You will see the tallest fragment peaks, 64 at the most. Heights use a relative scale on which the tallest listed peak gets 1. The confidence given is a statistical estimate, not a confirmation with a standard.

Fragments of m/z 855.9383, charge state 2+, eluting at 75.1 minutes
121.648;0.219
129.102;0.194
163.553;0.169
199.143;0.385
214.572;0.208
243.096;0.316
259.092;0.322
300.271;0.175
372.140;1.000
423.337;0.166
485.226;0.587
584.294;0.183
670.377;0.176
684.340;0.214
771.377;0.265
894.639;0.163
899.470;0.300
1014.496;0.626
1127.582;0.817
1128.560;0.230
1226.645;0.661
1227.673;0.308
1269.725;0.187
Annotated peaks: 372.140: b3+, 1127.582: y9+, 1226.645: y10+, 1014.496: y8+, 485.226: b4+, 259.092: internal EE, 243.096: b2+, 899.470: y7+, 771.377: y6+, 1128.560: b10+, 684.340: y5+, 584.294: b5+, 670.377: y11++
Interpretation: [Acetyl]-AEEIVIDKSTFFNR
Conf.: 99%
Mods: acetylation on the N-terminus | Elemental formula: C77H119N19O25 | Calculated monoisotopic mass: 1709.8625 Da | Precursor mass error: -0.2 ppm | Bonds covered: 9 of 13 | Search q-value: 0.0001 | Residues whose order the peaks leave open: A1-E2, F11-R14

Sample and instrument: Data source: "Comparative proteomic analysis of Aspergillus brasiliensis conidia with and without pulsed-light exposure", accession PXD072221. The sample derives from Aspergillus brasiliensis CBS 101740. Experimental condition: strain: CBS 101740; material: conidia; treatment: untreated control; dose: 0 J/cm2. Proteins were proteolysed with trypsin. Spectra were acquired on Q Exactive HF.